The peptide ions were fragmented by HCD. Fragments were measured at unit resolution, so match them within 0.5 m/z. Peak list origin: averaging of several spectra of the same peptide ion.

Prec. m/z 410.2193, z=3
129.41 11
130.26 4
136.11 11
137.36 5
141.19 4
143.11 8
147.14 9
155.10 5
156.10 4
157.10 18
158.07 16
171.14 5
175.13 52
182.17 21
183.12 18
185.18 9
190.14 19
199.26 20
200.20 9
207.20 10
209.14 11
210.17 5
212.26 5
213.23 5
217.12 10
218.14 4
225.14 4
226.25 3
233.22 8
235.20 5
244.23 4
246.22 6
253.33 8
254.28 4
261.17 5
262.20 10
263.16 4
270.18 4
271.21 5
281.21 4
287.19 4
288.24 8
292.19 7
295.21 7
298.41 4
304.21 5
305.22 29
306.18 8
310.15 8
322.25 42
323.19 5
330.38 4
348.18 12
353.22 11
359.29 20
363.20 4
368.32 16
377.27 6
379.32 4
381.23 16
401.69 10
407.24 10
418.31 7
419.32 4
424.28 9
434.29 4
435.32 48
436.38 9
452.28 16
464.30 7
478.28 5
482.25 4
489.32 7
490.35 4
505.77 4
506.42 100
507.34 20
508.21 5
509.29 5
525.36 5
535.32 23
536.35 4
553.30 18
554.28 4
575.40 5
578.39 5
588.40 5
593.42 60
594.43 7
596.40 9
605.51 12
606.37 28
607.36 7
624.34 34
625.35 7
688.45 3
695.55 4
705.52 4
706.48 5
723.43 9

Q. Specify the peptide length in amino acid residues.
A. The peptide is 12 residues long.

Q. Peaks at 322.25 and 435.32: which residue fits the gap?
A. Gap 113.07: leucine or isoleucine (L/I), residue mass 113.08.

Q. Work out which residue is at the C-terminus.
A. The residue is arginine (R).

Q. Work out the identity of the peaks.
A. 175.13 = y(1) +R | 322.25 = y(2) +F | 435.32 = y(3) +L | 506.42 = y(4) +A | 605.51 = y(5) +V | 244.23 = b(3) +AGD | 381.23 = b(4) +H | 452.28 = b(5) +A | 553.30 = b(6) +T | 624.34 = b(7) +A | 723.43 = b(8) +V | 305.22 = y(2)-NH3 | 363.20 = b(4)-H2O | 434.29 = b(5)-H2O | 535.32 = b(6)-H2O | 606.37 = b(7)-H2O | 353.22 = a(4) or b(8)-H2O++ | 436.38 = y(3) M+1 | 507.34 = y(4) M+1 | 536.35 = b(6)-H2O M+1 | 554.28 = b(6) M+1 | 607.36 = b(7)-H2O M+1 | 625.35 = b(7) M+1

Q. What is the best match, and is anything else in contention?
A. AGDHATAVALFR (confidence 99%)

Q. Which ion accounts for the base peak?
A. mz=506.42; ion=y(4); description=the last 4 residues (ALFR), charge 1+

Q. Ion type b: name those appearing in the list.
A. b3, b4, b5, b6, b7 and b8.